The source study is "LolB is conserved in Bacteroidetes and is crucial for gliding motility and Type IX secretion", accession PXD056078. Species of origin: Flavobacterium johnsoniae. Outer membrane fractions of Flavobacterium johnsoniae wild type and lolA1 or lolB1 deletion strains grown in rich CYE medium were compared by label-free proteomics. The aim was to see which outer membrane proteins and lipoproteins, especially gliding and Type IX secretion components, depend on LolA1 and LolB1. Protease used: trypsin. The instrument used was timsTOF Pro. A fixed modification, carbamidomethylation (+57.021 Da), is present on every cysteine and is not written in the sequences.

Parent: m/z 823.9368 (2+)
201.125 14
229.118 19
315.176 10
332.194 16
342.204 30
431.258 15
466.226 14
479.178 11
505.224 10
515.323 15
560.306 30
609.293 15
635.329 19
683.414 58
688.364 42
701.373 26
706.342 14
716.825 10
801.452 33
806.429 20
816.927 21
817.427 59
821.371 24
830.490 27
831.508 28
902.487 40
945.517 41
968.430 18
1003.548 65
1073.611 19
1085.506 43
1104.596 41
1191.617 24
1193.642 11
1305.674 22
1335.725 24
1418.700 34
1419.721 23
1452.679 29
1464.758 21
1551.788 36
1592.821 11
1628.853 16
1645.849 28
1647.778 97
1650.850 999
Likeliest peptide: DLLNSTTTLQEVNAK, probability 99%
Modified residues: none | Elemental formula: C69H119N19O27 | Theoretical neutral mass: 1645.8523 Da | Explained intensity: 19% | Protein: Asparagine--tRNA ligase (asnS, A0A1M5TF72) | Protein positions: 8-22 | Observed mass: 1645.859 Da | Residues whose order the peaks leave open: D1-L2, N13-K15
Annotated peaks:
| m/z | ion |
|---|---|
| 332.194 | y3 |
| 431.258 | y4 |
| 560.306 | y5 |
| 688.364 | y6 |
| 801.452 | y7 |
| 902.487 | y8 |
| 1003.548 | y9 |
| 1104.596 | y10 |
| 1191.617 | y11 |
| 1305.674 | y12 |
| 229.118 | b2 |
| 342.204 | b3 |
| 701.373 | y13-NH3++ |
| 201.125 | a2 |